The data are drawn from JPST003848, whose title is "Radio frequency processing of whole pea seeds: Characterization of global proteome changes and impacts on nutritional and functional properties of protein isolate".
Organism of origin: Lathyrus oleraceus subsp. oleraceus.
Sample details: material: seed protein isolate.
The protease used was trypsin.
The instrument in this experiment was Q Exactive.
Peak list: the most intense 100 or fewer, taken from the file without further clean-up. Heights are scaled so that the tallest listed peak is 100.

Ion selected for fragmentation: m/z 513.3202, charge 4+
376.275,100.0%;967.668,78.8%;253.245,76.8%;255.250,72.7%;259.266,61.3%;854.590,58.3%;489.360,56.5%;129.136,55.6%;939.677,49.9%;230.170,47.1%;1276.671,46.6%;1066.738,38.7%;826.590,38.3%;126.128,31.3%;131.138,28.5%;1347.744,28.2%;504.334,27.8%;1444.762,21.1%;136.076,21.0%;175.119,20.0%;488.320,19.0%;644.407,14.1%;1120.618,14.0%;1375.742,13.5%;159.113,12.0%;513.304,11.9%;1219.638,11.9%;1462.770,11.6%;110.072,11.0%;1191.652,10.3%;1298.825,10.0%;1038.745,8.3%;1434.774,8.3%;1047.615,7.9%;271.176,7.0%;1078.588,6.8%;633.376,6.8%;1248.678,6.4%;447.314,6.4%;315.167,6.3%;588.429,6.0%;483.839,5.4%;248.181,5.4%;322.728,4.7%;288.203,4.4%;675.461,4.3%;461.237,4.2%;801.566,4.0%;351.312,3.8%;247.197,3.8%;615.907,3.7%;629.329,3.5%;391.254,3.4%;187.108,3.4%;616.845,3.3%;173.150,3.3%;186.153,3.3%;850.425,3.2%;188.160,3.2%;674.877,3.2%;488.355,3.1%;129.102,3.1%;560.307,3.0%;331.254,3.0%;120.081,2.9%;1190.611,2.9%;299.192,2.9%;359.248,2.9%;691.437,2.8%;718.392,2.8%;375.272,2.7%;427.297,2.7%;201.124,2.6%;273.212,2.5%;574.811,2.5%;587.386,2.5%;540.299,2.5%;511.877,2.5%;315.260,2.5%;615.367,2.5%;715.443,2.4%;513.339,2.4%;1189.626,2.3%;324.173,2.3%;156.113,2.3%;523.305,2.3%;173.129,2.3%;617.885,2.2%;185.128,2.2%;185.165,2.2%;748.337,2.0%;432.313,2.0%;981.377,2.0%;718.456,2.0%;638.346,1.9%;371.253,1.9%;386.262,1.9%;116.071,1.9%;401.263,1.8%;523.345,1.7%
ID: [TMT6plex]-K[TMT6plex]GPLIVYSTEGAK[TMT6plex] 99%
PTMs: a TMT 6/10/11-plex tag on the N-terminus, a TMT 6/10/11-plex tag on K1 and a TMT 6/10/11-plex tag on K13; Chemical formula: C86[13C]12H163N18[15N]3O25; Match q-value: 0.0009; Measured neutral mass: 2049.252 Da; Order not shown by the fragments: K1-G2, Y7-T9
Peak identities: 126.128 = reporter; 129.136 = reporter; 131.138 = reporter; 136.076 = immonium Y; 230.170 = intact tag; 322.728 = b2++; 359.248 = y1-NH3; 371.253 = b3++; 376.275 = y1; 447.314 = y2; 504.334 = y3; 615.367 = y4-H2O; 633.376 = y4; 826.590 = a4; 854.590 = b4; 939.677 = a5; 967.668 = b5; 1038.745 = a6; 1066.738 = b6; 1298.825 = b8-H2O